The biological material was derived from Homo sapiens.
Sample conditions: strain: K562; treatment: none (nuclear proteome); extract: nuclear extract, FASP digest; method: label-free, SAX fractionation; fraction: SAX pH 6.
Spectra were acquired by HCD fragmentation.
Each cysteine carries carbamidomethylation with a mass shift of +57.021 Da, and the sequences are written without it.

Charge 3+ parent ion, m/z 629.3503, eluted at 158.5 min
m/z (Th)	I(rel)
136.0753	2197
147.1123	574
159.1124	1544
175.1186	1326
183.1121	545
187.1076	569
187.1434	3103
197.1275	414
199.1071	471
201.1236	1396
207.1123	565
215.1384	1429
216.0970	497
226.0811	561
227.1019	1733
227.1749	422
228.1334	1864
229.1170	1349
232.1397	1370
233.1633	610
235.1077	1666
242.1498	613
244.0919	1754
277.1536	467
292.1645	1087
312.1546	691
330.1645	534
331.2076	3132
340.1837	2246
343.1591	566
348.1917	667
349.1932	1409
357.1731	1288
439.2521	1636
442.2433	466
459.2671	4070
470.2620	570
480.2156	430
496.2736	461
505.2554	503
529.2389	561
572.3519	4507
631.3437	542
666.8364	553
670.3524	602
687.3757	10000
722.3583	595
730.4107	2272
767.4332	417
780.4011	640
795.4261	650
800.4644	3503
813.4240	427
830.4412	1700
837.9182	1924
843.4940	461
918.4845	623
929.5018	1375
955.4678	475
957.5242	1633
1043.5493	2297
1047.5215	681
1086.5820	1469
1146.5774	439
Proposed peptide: YKPEIVINELDLQVGR (confidence 0.99)
PTMs: none; Elemental formula: C85H140N22O26; Calculated monoisotopic mass: 1885.0309 Da; Error: -1.0 ppm; Cleavages seen: 12 of 15; Taxon: Homo sapiens; Neutral mass: 1885.029 Da
Annotated peaks:
ion	m/z
Y immonium	136.08
y1	175.12
PE-CO internal	199.11
LD-CO internal	201.12
NE-CO internal	216.10
NE-H2O internal	226.08
PE internal	227.10
IN internal	228.13
LD internal	229.12
y2	232.14
LQ internal	242.15
NE internal	244.09
b2	292.16
y3	331.21
PEI internal	340.18
INE internal	357.17
PEIV internal	439.25
y4-NH3	442.24
y4	459.27
b8-H2O^2	470.26
y5	572.35
b5	631.34
y6-NH3	670.35
y6	687.38
b6	730.41
y7	800.46
b7	843.49
y8	929.50
y9	1043.55
b9	1086.58